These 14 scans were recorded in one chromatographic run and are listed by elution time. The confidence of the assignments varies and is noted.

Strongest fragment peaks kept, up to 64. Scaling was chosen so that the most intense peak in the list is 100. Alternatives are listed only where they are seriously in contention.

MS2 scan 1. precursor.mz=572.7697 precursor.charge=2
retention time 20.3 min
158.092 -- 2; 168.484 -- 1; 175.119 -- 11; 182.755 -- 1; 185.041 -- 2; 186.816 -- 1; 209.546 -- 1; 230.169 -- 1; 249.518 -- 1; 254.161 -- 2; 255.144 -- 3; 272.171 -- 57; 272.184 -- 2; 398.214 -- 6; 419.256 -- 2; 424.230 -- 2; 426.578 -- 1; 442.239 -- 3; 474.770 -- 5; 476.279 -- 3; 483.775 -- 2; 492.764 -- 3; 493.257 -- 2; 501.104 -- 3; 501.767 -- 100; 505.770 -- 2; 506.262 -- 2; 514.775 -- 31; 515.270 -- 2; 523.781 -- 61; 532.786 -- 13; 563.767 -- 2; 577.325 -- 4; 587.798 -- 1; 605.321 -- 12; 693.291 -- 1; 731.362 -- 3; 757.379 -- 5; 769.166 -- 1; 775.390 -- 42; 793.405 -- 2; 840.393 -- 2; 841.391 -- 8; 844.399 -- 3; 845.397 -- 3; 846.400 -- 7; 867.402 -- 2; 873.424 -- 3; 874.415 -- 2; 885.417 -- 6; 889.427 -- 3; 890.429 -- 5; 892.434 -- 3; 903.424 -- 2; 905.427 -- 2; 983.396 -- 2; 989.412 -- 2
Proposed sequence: (+304.21)-NGETS(+79.97)PR (confidence 95%)
Mods: a TMTpro tag on the N-terminus and phosphorylation on S5
Chemical formula: C37[13C]7H75N12[15N]2O19P
Organism: Homo sapiens
Peak identities: {"parent-H3PO4++": 523.781, "y2+": 272.171, "b5-H3PO4+": 775.390, "b3+": 605.321, "y1+": 175.119, "a3+": 577.325, "b2+": 476.279, "y4-H3PO4+": 442.239, "y2-NH3+": 255.144, "b1+": 419.256, "y2-H2O+": 254.161, "y1-NH3+": 158.092, "parent-H2O++": 563.767}

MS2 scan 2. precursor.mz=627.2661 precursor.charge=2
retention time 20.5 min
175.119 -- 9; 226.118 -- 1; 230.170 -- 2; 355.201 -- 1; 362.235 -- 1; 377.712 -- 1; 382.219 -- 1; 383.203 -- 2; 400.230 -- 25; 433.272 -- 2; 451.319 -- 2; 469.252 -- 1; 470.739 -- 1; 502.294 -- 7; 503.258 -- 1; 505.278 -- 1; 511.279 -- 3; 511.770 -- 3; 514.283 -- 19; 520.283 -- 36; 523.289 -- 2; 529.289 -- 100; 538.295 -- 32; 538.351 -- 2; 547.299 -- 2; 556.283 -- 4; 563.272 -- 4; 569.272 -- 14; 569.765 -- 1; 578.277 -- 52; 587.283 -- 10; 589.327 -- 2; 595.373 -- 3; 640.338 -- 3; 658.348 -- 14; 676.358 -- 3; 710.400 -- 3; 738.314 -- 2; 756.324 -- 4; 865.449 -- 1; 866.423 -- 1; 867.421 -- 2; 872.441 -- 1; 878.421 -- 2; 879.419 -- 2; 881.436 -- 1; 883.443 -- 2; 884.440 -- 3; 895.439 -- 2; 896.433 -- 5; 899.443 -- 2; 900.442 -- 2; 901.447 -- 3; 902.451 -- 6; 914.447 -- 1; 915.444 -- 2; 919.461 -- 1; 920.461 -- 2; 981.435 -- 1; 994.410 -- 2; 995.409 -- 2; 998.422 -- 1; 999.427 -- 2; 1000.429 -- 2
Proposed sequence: (+304.21)-GAS(+79.97)SS(+79.97)PQR (confidence 98%)
Mods: a TMTpro tag on the N-terminus, phosphorylation on S3 and phosphorylation on S5
Chemical formula: C38[13C]7H79N13[15N]2O22P2
Organism: Homo sapiens
Peak identities: {"parent-H3PO4++": 578.277, "y3+": 400.230, "y1+": 175.119, "b3-H3PO4+": 502.294, "y5-H3PO4+": 556.283, "b5-H3PO4+": 756.324, "b2+": 433.272, "y3-NH3+": 383.203, "b4-H3PO4+": 589.327, "b1+": 362.235, "y4-H3PO4+": 469.252, "b7-H3PO4+": 981.435, "y3-H2O+": 382.219}

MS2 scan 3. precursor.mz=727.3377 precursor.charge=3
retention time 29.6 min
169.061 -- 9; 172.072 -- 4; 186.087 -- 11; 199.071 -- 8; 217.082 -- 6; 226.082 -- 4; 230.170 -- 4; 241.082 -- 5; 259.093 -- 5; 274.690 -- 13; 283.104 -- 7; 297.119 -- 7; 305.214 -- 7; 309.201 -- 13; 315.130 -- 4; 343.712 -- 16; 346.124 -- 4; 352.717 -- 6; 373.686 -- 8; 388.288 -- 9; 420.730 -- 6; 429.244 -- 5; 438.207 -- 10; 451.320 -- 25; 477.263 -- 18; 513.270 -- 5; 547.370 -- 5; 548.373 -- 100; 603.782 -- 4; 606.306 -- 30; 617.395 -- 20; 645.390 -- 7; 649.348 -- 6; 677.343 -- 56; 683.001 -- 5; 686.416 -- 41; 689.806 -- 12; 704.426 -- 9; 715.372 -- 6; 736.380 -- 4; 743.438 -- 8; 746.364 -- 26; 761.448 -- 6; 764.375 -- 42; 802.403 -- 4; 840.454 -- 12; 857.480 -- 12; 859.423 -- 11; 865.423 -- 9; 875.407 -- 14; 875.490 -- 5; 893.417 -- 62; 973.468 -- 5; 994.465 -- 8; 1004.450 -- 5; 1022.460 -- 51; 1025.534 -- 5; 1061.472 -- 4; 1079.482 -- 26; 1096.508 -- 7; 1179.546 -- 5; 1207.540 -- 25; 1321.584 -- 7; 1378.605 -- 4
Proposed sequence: (+304.21)-GDEASEEGQNGSS(+79.97)PK(+304.21) (confidence 99%)
Mods: a TMTpro tag on the N-terminus, phosphorylation on S13 and a TMTpro tag on K15
Chemical formula: C73[13C]14H141N20[15N]4O38P
Organism: Homo sapiens
Peak identities: {"y2+": 548.373, "b6+": 893.417, "b4+": 677.343, "b7+": 1022.460, "b5+": 764.375, "b3+": 606.306, "b5-H2O+": 746.364, "b8+": 1079.482, "b9+": 1207.540, "y1+": 451.320, "y3-H3PO4+": 617.395, "b2+": 477.263, "b6-H2O+": 875.407, "y2++": 274.690, "y3-H3PO4++": 309.201, "y5+": 859.423, "int GQ": 186.087, "a6+": 865.423, "y4-H3PO4+": 704.426, "int SE-H2O": 199.071, "a7+": 994.465, "b10+": 1321.584, "int EGQ-H2O": 297.119, "cleaved tag": 305.214, "int SE": 217.082, "a4+": 649.348, "y5-H3PO4+": 761.448, "y4-H3PO4++": 352.717, "y3+": 715.372, "int EE": 259.093, "b7-H2O+": 1004.450, "a9+": 1179.546, "int EE-H2O": 241.082, "y6+": 973.468, "y6-H3PO4+": 875.490, "int NG": 172.072, "b8-H2O+": 1061.472, "a5+": 736.380, "int SEE": 346.124, "int EGQ": 315.130, "b11+": 1378.605, "y4+": 802.403}

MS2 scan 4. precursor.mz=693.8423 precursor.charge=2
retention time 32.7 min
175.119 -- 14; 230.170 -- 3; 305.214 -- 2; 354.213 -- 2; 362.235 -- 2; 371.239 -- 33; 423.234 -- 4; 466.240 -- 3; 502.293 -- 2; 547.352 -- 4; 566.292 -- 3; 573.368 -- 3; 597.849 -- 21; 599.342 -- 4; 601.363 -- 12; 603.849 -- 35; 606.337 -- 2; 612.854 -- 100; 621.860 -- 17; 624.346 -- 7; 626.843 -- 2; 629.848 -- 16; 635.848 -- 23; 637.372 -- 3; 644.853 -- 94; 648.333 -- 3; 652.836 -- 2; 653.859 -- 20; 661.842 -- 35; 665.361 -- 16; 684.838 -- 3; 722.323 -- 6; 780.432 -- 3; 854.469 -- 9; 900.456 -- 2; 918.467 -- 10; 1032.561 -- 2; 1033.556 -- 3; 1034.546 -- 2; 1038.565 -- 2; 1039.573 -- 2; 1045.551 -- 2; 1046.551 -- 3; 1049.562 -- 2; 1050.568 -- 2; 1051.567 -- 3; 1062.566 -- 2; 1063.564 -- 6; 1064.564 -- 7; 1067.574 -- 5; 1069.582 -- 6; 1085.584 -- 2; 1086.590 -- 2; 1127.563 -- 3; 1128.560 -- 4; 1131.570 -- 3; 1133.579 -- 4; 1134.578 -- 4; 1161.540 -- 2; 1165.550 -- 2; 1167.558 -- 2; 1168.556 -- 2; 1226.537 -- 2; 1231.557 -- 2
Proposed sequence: (+304.21)-GM(+15.99)GVPSS(+79.97)PVR (confidence 90%); else (+304.21)-GM(+15.99)GVPS(+79.97)SPVR (confidence 10%)
Mods: a TMTpro tag on the N-terminus, oxidation on M2 and phosphorylation on S7
Chemical formula: C49[13C]7H97N14[15N]2O20PS
Organism: Homo sapiens
Peak identities under the best match: {"parent-H3PO4++": 644.853, "parent-CH4SO++": 661.842, "y3+": 371.239, "b4+": 665.361, "y1+": 175.119, "b4-CH4SO+": 601.363, "b7-H3PO4+": 918.467, "y6-H3PO4+": 624.346, "y6+": 722.323, "parent-H2O++": 684.838, "y8-H3PO4+": 780.432, "b3+": 566.292, "b3-CH4SO+": 502.293, "b1+": 362.235, "cleaved tag": 305.214, "y3-NH3+": 354.213}

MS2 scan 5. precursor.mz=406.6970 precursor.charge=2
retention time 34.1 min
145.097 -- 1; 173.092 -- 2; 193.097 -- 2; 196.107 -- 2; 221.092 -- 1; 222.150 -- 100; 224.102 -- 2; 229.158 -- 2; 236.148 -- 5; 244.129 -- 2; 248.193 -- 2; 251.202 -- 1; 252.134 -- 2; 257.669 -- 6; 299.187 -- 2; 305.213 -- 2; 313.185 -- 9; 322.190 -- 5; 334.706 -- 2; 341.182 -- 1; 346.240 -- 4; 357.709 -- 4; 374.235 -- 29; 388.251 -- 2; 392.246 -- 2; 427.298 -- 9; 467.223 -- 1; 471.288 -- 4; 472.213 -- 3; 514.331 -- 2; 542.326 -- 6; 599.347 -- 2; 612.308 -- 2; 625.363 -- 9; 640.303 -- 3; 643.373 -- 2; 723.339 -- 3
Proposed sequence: no confident match

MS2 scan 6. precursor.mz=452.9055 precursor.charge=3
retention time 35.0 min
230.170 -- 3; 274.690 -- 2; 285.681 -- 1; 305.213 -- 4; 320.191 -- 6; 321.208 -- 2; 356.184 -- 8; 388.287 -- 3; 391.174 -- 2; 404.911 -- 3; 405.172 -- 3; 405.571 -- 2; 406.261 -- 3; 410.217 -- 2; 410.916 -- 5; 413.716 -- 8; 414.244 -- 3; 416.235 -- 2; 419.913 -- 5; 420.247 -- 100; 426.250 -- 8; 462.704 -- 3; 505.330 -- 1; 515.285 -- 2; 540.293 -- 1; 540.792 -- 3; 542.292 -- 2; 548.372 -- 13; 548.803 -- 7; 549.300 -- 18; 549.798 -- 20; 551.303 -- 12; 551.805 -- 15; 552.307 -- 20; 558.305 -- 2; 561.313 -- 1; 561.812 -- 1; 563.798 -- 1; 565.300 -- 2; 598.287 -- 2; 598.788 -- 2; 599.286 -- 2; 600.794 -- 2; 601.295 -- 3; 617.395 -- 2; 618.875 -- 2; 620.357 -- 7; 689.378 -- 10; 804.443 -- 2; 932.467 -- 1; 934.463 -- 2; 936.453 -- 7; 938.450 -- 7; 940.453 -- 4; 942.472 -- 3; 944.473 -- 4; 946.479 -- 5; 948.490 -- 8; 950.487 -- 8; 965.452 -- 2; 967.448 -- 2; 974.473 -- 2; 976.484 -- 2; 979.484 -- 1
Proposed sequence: not identified

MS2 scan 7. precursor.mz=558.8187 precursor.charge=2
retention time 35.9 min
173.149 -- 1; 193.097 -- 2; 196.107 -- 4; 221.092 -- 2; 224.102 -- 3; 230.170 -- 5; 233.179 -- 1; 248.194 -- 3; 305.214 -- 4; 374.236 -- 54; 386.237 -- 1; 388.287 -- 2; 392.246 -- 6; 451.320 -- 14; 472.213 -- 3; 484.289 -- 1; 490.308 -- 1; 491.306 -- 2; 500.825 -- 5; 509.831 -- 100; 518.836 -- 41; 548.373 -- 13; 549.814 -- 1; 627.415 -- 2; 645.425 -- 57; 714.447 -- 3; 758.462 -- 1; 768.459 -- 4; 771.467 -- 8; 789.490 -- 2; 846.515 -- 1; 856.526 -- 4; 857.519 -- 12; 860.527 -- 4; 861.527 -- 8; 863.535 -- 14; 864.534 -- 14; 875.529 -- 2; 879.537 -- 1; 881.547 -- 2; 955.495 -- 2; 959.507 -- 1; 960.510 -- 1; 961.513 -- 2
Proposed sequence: unassigned

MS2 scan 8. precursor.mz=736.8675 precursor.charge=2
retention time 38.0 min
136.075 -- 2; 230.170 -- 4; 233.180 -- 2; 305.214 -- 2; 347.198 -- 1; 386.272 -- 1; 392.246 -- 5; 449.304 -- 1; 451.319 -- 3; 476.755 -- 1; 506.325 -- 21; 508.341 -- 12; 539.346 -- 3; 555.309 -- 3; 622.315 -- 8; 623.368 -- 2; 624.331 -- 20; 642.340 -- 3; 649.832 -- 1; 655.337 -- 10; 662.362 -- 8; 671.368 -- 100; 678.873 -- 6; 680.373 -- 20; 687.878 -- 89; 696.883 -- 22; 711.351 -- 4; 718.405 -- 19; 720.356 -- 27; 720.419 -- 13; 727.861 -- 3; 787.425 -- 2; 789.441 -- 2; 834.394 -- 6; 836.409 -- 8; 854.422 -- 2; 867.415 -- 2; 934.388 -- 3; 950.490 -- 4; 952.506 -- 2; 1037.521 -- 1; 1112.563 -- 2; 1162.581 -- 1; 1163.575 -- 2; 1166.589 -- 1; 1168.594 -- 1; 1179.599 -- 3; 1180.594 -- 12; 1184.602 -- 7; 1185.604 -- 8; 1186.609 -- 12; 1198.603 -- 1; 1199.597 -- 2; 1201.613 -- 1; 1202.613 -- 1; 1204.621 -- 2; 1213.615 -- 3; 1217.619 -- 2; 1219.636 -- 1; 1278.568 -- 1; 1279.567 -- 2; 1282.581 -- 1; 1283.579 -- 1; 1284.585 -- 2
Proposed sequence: (+304.21)-SGYT(+79.97)GDGK(+304.21) (confidence 85%); else (+304.21)-SGY(+79.97)TGDGK(+304.21) (confidence 10%)
Mods: a TMTpro tag on the N-terminus, phosphorylation on T4 and a TMTpro tag on K8
Chemical formula: C48[13C]14H100N11[15N]4O23P
Organism: Homo sapiens
Peak identities under the best match: {"parent-H3PO4++": 687.878, "y2+": 508.341, "b1+": 392.246, "parent-H2O++": 727.861, "y1+": 451.319, "cleaved tag": 305.214, "b6-H3PO4+": 867.415, "y3+": 623.368, "Imm-Y": 136.075}

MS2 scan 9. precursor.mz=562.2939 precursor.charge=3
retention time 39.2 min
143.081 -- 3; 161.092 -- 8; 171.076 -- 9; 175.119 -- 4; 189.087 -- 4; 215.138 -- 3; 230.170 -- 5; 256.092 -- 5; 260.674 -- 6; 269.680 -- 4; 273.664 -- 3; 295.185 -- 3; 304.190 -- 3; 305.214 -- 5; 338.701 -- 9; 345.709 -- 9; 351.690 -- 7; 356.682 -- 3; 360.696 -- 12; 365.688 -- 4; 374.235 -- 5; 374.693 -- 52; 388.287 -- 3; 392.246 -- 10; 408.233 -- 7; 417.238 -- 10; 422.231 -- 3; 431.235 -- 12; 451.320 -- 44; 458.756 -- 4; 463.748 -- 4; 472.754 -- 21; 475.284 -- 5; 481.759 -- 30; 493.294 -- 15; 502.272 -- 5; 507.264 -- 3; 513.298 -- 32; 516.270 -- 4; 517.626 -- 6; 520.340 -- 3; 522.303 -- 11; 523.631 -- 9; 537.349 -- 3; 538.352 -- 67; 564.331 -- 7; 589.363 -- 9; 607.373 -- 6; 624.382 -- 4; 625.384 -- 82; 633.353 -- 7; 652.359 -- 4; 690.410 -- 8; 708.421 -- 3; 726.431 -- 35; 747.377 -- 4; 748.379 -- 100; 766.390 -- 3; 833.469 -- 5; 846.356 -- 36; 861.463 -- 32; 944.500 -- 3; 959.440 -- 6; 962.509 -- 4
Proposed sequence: (+304.21)-STAS(+79.97)DLTSSK(+304.21) (confidence 99%)
Mods: a TMTpro tag on the N-terminus, phosphorylation on S4 and a TMTpro tag on K10
Chemical formula: C55[13C]14H120N13[15N]4O28P
Organism: Homo sapiens
Peak identities: {"b5-H3PO4+": 748.379, "y3+": 625.384, "y2+": 538.352, "y1+": 451.320, "b5+": 846.356, "y4+": 726.431, "b6-H3PO4+": 861.463, "b2+": 493.294, "b1+": 392.246, "int TS-H2O": 171.076, "int TS-CO": 161.092, "b4-H3PO4+": 633.353, "b3+": 564.331, "y3-H2O+": 607.373, "b6+": 959.440, "y2-H2O++": 260.674, "cleaved tag": 305.214, "b2-H2O+": 475.284, "int TS": 189.087, "b7-H3PO4+": 962.509, "y2++": 269.680, "y2-H2O+": 520.340, "y4-H2O+": 708.421, "int LT": 215.138, "y3-H2O++": 304.190}

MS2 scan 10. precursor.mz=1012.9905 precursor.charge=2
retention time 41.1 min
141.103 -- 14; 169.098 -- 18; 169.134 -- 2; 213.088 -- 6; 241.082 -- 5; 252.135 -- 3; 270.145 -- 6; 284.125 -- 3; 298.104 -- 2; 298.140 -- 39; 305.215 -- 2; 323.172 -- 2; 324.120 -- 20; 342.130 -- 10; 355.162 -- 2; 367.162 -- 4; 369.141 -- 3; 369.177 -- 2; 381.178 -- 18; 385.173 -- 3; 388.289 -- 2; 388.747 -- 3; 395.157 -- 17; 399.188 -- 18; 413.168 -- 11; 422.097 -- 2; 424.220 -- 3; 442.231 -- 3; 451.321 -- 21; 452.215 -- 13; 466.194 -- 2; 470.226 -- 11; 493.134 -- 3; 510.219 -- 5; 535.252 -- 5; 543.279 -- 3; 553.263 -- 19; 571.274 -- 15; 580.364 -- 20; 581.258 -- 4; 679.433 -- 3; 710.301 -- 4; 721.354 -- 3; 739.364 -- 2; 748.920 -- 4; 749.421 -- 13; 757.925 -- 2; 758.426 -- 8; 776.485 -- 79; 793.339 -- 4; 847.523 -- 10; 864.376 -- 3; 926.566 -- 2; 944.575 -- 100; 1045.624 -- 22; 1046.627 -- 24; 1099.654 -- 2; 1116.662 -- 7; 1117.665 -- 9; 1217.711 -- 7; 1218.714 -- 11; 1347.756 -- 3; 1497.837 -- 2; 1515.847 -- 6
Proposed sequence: (+42.01)-S(+79.97)ETAPAETATPAPVEK(+304.21) (confidence 90%); else (+42.01)-SET(+79.97)APAETATPAPVEK(+304.21) (confidence 10%)
Mods: acetylation on the N-terminus, phosphorylation on S1 and a TMTpro tag on K16
Chemical formula: C78[13C]7H139N18[15N]2O34P
Organism: Homo sapiens
Peak identities under the best match: {"y6+": 944.575, "y4+": 776.485, "int PAE": 298.140, "y7+ isotope": 1046.627, "y7+": 1045.624, "y1+": 451.321, "y2+": 580.364, "int ETAP": 399.188, "int AP": 169.098, "int PAETAT": 571.274, "int AP-CO": 141.103, "int PAETA": 470.226, "b4-H3PO4+": 413.168, "y5+": 847.523, "b3-H3PO4+": 342.130, "y8+ isotope": 1117.665, "y9+": 1217.711, "y8+": 1116.662, "int TAP": 270.145, "b2-H3PO4+": 241.082, "b5-H3PO4+": 510.219, "b6-H3PO4+": 581.258, "b7-H3PO4+": 710.301, "y12-H2O++": 748.920, "b4-H2O+": 493.134, "y3+": 679.433, "int TAP-H2O": 252.135, "int APAE": 369.177, "y12++": 757.925, "b3-H2O+": 422.097, "y6-H2O+": 926.566, "cleaved tag": 305.215}

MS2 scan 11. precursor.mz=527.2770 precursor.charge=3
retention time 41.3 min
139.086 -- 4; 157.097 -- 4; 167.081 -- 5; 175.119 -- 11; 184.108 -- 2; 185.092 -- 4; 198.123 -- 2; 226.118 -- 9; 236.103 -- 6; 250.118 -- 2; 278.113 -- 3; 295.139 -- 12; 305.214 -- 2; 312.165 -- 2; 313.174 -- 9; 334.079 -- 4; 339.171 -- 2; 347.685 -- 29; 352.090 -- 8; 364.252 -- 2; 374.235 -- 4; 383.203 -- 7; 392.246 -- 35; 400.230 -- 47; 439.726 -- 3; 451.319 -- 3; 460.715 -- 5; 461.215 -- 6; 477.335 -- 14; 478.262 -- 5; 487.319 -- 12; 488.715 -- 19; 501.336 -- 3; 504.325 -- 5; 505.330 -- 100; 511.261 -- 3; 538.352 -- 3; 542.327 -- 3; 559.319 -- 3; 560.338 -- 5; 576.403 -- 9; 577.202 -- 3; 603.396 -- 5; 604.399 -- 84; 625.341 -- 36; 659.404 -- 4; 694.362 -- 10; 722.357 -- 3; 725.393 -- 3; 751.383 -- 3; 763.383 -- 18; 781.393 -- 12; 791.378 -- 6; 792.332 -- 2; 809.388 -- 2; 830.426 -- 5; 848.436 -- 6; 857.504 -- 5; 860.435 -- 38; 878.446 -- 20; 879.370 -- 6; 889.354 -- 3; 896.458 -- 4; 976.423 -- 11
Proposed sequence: (+304.21)-SIVPSS(+79.97)PQPQR (confidence 99%)
Mods: a TMTpro tag on the N-terminus and phosphorylation on S6
Chemical formula: C59[13C]7H112N17[15N]2O23P
Organism: Homo sapiens
Peak identities: {"b2+": 505.330, "b3+": 604.399, "y3+": 400.230, "y5+": 625.341, "b1+": 392.246, "y6-H3PO4++": 347.685, "y8-H3PO4+": 878.446, "y8++": 488.715, "a2+": 477.335, "b2-H2O+": 487.319, "y7-H3PO4+": 781.393, "y1+": 175.119, "y8+": 976.423, "y6-H3PO4+": 694.362, "a3+": 576.403, "y5++": 313.174, "int PQ": 226.118, "int PSS(+79.97)": 352.090, "y3-NH3+": 383.203, "y7+": 879.370, "int PS-H2O": 167.081, "b6-H3PO4+": 857.504, "int PS-CO": 157.097, "int PSS(+79.97)-H2O": 334.079, "int PS": 185.092, "y8-H3PO4++": 439.726, "int PSS(+79.97)PQ": 577.202, "y4-NH3+": 511.261, "cleaved tag": 305.214, "y6+": 792.332, "a1+": 364.252, "int PQ-CO": 198.123}

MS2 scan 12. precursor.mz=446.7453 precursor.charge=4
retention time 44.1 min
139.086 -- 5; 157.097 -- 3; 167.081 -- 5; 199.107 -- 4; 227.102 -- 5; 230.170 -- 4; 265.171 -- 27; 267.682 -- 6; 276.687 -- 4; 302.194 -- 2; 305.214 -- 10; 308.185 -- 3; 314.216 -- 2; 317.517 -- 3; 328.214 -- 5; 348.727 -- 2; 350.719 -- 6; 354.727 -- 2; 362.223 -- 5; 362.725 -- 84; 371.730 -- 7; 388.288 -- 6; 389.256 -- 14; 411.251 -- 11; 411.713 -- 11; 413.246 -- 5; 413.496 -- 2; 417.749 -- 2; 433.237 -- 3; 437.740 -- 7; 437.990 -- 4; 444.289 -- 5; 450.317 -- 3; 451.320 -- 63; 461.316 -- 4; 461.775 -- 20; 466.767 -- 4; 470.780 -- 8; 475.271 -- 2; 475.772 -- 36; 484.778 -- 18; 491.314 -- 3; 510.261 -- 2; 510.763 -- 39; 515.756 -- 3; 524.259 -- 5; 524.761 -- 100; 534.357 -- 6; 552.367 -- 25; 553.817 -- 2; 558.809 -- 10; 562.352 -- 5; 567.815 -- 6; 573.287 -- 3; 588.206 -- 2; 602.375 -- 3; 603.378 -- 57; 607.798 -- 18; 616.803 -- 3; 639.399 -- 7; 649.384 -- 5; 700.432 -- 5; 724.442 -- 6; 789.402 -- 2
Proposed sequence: (+304.21)-RPPS(+79.97)PEPSTK(+304.21) (confidence 99%)
Mods: a TMTpro tag on the N-terminus, phosphorylation on S4 and a TMTpro tag on K10
Chemical formula: C63[13C]14H129N16[15N]4O25P
Organism: Homo sapiens
Peak identities: {"b6++": 524.761, "b4-H3PO4++": 362.725, "y1+": 451.320, "b6-H3PO4++": 475.772, "y2+": 552.367, "b8-H2O++": 607.798, "b4++": 411.713, "b5-H3PO4++": 411.251, "cleaved tag": 305.214, "y3+": 639.399, "y2-H2O++": 267.682, "b4-H3PO4+": 724.442, "b8-H3PO4++": 567.815, "y2-H2O+": 534.357, "b3++": 328.214, "int PE": 227.102, "y2++": 276.687, "b1+": 461.316, "int PE-CO": 199.107, "b6-H2O++": 515.756, "b8++": 616.803, "b7++": 573.287, "int PPS(+79.97)PE": 588.206}

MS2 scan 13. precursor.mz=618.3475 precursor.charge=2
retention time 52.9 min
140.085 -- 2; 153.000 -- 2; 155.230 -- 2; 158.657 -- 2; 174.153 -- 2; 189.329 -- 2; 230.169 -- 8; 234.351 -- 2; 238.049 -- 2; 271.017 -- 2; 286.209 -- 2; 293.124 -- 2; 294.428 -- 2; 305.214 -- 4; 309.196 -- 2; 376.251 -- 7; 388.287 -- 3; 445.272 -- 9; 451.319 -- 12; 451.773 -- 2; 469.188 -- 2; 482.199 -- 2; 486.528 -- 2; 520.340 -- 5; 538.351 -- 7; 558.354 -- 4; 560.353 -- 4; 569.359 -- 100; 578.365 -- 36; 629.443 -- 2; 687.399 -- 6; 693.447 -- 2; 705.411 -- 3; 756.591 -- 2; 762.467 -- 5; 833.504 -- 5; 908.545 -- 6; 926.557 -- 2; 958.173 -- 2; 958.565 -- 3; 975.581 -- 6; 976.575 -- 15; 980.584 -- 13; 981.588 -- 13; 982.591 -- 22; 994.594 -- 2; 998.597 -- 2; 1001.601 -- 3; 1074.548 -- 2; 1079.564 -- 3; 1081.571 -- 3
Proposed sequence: no peptide assigned

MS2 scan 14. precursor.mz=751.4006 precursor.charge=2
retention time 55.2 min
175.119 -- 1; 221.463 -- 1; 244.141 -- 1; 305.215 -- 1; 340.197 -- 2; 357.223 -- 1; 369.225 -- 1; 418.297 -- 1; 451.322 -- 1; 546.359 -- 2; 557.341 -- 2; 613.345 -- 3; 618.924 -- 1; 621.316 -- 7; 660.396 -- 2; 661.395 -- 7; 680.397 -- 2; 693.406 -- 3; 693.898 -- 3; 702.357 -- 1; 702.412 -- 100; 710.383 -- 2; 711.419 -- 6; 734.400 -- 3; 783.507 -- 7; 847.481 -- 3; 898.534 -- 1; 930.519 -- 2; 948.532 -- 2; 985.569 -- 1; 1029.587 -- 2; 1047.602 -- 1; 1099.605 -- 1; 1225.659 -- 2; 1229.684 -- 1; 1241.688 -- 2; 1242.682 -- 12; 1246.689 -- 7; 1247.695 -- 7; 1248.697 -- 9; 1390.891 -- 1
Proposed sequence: (+304.21)-NSDLLTVLS(+79.97)R (confidence 99%)
Mods: a TMTpro tag on the N-terminus and phosphorylation on S9
Chemical formula: C55[13C]7H110N15[15N]2O23P
Organism: Homo sapiens
Peak identities: {"parent-H3PO4++": 702.412, "y7-H3PO4+": 783.507, "b3+": 621.316, "b4+": 734.400, "b5+": 847.481, "b7-H2O+": 1029.587, "b6+": 948.532, "b6-H2O+": 930.519, "y5-H3PO4+": 557.341, "y1+": 175.119, "y9-H3PO4+": 985.569, "y3-H3PO4+": 357.223, "cleaved tag": 305.215, "b7+": 1047.602, "y2-H3PO4+": 244.141, "y8-H3PO4+": 898.534}

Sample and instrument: The sample was taken from Homo sapiens. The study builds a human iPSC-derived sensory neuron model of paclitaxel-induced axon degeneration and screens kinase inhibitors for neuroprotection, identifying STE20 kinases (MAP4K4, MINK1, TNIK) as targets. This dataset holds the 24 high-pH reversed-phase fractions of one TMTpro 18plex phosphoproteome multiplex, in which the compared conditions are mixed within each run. SDS lysis, reduction/alkylation, methanol/chloroform precipitation, Lys-C/trypsin digestion, Fe-NTA phosphopeptide enrichment, TMTpro 18plex labelling, high-pH reversed-phase fractionation into 24 fractions, LC-MS/MS on Orbitrap Ascend. The sample: run type: fraction series; extract: Fe-NTA phosphopeptide enrichment; fraction: 18. The proteins were cleaved with trypsin. Fragmentation: HCD; instrument: Orbitrap Ascend.